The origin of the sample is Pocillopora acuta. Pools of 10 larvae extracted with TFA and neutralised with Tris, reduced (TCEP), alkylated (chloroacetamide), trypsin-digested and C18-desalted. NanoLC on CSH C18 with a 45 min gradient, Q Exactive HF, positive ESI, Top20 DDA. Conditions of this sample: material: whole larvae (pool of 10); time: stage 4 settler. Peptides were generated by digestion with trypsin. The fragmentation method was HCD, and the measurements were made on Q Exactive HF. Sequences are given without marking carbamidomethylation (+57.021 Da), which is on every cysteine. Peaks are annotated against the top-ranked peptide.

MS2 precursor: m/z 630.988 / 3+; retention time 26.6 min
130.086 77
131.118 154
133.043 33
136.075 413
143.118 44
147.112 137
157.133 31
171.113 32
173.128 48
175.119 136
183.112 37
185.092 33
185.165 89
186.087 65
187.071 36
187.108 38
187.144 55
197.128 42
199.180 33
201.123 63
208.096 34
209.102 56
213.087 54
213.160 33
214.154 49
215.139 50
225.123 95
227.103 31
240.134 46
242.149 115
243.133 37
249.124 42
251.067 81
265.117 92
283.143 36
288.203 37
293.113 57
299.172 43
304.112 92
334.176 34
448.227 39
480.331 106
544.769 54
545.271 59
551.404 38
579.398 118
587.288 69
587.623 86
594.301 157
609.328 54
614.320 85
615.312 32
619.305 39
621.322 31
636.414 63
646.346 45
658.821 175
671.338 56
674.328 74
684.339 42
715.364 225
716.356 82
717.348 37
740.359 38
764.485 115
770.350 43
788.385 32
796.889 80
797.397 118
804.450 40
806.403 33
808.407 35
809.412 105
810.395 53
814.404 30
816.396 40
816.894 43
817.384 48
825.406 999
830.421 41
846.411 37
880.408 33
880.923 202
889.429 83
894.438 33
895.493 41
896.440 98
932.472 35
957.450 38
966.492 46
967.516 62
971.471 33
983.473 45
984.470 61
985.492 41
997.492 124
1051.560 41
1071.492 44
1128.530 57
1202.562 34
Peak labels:
y(1) +R: 175.12
y(3) +IC: 448.23
y(5) +PE: 674.33
y(6) +R: 830.42
y(9)++ +NGS: 544.77
y(10)++ +V: 594.30
y(11)++ +E: 658.82
y(12)++ +L: 715.36
y(13)++ +Y: 796.89
y(14)++ +G: 825.41
y(15)++ +Q: 889.43
b(2) +LQ: 242.15
b(3) +G: 299.17
y(9)-NH3: 1071.49
y(13)-NH3++: 788.39
y(14)-H2O++: 816.40
y(14)-NH3++: 816.89
y(15)-NH3++: 880.92
b(2)-NH3: 225.12
a(2): 214.15
internal-QG: 186.09
internal-LE-CO: 215.14
internal-PE: 227.10
internal-LE: 243.13
internal-GYL: 334.18
immonium C(cam): 133.04
immonium Y: 136.08
y(9)++ M+1: 545.27
y(13)++ M+1: 797.40
Call: LQGYLEVNGSRPEICR - secure
Modified residues: only the fixed ones | Monoisotopic mass: 1889.9418 Da | Intensity explained: 47% | Bonds covered: 11 of 15 | From protein: Eukaryotic translation initiation factor 3 subunit C (PMEA_00004009, A0AAU9WE55) | Location: 481-496 | Stretches of unproven order: N8-S10, P12-E13, I14-C15